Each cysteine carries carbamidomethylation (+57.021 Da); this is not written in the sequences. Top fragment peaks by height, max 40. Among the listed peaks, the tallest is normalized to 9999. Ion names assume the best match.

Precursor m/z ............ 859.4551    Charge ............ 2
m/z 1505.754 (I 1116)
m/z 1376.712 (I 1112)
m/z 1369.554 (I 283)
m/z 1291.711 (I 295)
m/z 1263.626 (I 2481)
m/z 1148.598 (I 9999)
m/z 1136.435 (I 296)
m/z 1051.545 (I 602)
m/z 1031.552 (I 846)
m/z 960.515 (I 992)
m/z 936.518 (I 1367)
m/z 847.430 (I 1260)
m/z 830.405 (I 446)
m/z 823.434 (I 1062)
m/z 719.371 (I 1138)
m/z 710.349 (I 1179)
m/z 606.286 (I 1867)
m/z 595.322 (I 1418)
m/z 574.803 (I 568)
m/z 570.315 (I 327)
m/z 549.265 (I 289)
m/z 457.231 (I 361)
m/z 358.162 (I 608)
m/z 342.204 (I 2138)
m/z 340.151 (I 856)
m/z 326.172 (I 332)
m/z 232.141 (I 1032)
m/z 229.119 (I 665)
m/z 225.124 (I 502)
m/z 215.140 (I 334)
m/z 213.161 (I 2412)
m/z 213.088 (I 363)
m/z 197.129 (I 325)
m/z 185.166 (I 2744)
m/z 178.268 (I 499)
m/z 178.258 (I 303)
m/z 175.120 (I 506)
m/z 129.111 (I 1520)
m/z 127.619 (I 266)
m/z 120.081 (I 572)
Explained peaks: 175.12 [y1], 595.32 [y5], 710.35 [y6], 823.43 [y7], 936.52 [y8], 1051.55 [y9], 1148.60 [y10], 574.80 [y10^2+], 1263.63 [y11], 1376.71 [y12], 1505.75 [y13], 213.16 [b2], 342.20 [b3], 570.32 [b5], 185.17 [a2], 213.09 [internal DP], 229.12 [internal VE], 326.17 [internal LDP], 340.15 [internal ELD-18], 358.16 [internal ELD], 457.23 [internal VELD], 120.08 [immonium F]
Shortlist:
1. IVELDPDLIDSSFVR 0.99
Molecular formula: C77H124N18O26; Theoretical neutral mass: 1716.8934 Da; Precursor error: +1.3 ppm; Explained intensity: 72%; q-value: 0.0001; Source protein: Plasmid partitioning protein RepBe (repBe, Q2JZZ1); Position in protein: 62-76; Protein's organism: Rhizobium etli; Order taken from the database: I1-V2, S11-V14

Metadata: This one is from Rhizobium etli CFN 42. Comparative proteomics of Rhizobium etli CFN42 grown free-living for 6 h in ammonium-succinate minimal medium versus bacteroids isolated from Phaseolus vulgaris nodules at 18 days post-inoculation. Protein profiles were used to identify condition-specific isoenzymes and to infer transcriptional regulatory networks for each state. Experimental condition: strain: CFN42; material: free-living cells; setting: free-living culture; time: 6 h growth; medium: minimal medium with ammonium chloride and succinate. Protease for the digest: trypsin. Fragmentation: HCD; instrument: LTQ.